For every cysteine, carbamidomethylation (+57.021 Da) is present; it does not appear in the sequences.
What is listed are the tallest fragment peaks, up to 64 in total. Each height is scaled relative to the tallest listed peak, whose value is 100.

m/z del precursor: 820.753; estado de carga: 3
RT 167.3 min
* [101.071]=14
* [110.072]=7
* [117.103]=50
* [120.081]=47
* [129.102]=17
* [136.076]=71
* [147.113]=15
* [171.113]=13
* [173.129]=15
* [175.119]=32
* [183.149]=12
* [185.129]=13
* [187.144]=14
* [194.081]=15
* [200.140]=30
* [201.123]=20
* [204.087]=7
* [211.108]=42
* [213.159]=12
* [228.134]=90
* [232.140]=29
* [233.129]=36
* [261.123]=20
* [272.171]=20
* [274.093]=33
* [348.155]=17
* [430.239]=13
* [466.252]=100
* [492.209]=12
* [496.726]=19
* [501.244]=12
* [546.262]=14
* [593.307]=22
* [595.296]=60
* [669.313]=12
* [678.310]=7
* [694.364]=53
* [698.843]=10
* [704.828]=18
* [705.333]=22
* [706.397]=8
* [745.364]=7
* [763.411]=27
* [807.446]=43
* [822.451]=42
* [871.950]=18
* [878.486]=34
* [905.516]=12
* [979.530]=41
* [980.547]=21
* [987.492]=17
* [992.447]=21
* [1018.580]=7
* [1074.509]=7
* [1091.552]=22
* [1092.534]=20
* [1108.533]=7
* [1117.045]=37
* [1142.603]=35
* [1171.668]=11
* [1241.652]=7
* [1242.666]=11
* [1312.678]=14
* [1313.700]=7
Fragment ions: y4+ 466.252, b2+ 228.134, imm Y 136.076, y5+ 595.296, y6+ 694.364, imm F 120.081, y7+ 807.446, b2-NH3+ 211.108, y9+ 979.530, y21++ 1117.045, internal-PY-CO 233.129, y10+ 1142.603, y8+ 878.486, y1+ 175.119, a2+ 200.140, y2+ 232.140, internal-PY 261.123, internal-PYS 348.155, imm Q 101.071, internal-AV 171.113, internal-AL 185.129, internal-PYSGS 492.209, internal-PANFA 501.244, internal-LV 213.159, y11+ iso1 1242.666, y11+ 1241.652, y21-NH3++ 1108.533, imm H 110.072
Best hit: VQPYSGSPANFAVYTALVEPHGR
Match probability: 99%
Modifications: none
Molecular formula: C112H166N30O33
Theoretical neutral mass: 2459.2234 Da
Matched intensity: 60%
Backbone bonds with an ion: 11 of 22
Taxon: Homo sapiens
Measured neutral mass: 2459.237 Da
Order not fixed by the main ion series: V1-Q2, P3-A12, P20-H21

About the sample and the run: Sample origin: Homo sapiens. The sample: method: Q Exactive, LC-MS/MS. Ion dissociation was performed by HCD.